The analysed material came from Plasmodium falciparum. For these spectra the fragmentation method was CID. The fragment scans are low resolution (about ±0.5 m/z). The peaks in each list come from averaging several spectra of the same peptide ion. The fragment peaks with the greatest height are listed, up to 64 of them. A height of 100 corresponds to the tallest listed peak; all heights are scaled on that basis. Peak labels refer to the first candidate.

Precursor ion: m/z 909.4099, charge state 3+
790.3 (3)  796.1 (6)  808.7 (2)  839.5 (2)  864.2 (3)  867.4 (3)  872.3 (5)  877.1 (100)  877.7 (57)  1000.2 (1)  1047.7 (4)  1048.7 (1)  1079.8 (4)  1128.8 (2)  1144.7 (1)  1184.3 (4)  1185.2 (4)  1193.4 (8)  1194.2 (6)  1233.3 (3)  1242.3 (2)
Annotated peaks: 877.7 is y15++; 867.4 is y8-NH3+; 808.7 is b14-H3PO4++; 1079.8 is b19-H3PO4++; 1193.4 is b21-H3PO4++ or y21-H3PO4++; 877.1 is precursor-H3PO4+++
First choice: NENKNENESS[Phospho]KEDDEKGLDKVPK
Estimated confidence: about even, 45%
Not ruled out: NENKNENES[Phospho]SKEDDEKGLDKVPK (about even, 45%)
Too few site-determining ions to place the modification firmly.